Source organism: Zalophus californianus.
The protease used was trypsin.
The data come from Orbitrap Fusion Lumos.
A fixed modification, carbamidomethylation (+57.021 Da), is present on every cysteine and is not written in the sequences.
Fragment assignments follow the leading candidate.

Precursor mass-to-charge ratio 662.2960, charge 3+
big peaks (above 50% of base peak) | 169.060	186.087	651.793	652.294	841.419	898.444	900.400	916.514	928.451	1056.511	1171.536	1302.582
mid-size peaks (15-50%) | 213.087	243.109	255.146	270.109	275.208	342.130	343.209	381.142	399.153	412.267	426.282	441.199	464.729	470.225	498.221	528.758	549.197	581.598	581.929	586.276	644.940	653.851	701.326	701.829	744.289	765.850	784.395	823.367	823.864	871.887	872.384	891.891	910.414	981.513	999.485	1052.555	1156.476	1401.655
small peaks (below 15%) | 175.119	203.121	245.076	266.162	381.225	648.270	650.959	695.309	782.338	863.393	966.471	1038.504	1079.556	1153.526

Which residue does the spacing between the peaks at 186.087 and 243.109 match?
For a gap of 57.022, the match is glycine (G), with residue mass 57.021.

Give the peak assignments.
275.208 [y(2) +KK]; 412.267 [y(3) +H]; 784.395 [y(6) +ENE]; 841.419 [y(7) +G]; 928.451 [y(8) +S]; 464.729 [y(8) 2+]; 999.485 [y(9) +A]; 1056.511 [y(10) +G]; 528.758 [y(10) 2+]; 1171.536 [y(11) +D]; 586.276 [y(11) 2+]; 1302.582 [y(12) +M]; 651.793 [y(12) 2+]; 1401.655 [y(13) +V]; 701.326 [y(13) 2+]; 765.850 [y(14) 2+ +E]; 823.367 [y(15) 2+ +D]; 871.887 [y(16) 2+ +P]; 581.598 [y(16) 3+]; 900.400 [y(17) 2+ +G]; 186.087 [b(2) +GQ]; 243.109 [b(3) +G]; 1038.504 [y(10)-H2O]; 1153.526 [y(11)-H2O]; 891.891 [y(17)-NH3 2+]; 169.060 [b(2)-NH3]; 213.087 [internal-PD]; 245.076 [internal-DE]; 266.162 [internal-HK]; 270.109 [internal-GPD]; 342.130 [internal-PDE]; 399.153 [internal-GPDE]; 441.199 [internal-PDEV]; 581.929 [y(16) 3+ isotope]; 652.294 [y(12) 2+ isotope]; 701.829 [y(13) 2+ isotope]; 823.864 [y(15) 2+ isotope]; 872.384 [y(16) 2+ isotope]

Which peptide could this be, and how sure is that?
1. GQGPDEVMDGASGENEHKK (0.99)